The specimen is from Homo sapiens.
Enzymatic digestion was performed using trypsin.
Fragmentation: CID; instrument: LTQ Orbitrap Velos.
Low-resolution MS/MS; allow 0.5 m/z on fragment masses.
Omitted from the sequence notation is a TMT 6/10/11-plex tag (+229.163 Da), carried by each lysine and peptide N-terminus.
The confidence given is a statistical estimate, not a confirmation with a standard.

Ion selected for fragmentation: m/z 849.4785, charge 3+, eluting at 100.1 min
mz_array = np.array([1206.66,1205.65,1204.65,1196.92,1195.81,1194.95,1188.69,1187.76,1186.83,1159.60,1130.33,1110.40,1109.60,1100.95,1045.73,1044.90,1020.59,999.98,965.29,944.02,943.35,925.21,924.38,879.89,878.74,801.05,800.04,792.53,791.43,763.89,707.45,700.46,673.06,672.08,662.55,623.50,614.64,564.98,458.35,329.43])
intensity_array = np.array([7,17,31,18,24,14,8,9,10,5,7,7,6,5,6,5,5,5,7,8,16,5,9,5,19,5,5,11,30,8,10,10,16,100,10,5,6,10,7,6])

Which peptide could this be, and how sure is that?
VELEAKVDALNDEINFLR
Assignment confidence: firm
Alternatives: n/a

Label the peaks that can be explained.
458.35 (b2) | 564.98 (b6 2+) | 614.64 (b7 2+) | 662.55 (y5) | 672.08 (b8 2+) | 700.46 (b4) | 707.45 (b9 2+) | 763.89 (b10 2+) | 791.43 (y6) | 792.53 (y6 iso1) | 878.74 (b12 2+) | 924.38 (y14 2+) | 943.35 (b13 2+) | 1020.59 (y8) | 1109.60 (y17 2+) | 1130.33 (b16 2+) | 1186.83 (b17 2+) | 1204.65 (y10) | 1205.65 (y10 iso1)

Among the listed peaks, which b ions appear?
b2, b4, b6, b7, b8, b9, b10, b12, b13, b16 and b17.

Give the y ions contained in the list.
y5, y6, y8, y10, y14 and y17.

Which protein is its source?
Keratin, type II cytoskeletal 7 (KRT7, P08729), residues 209 to 226.

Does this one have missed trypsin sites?
The enzyme failed to cut after K6, giving a count of 1.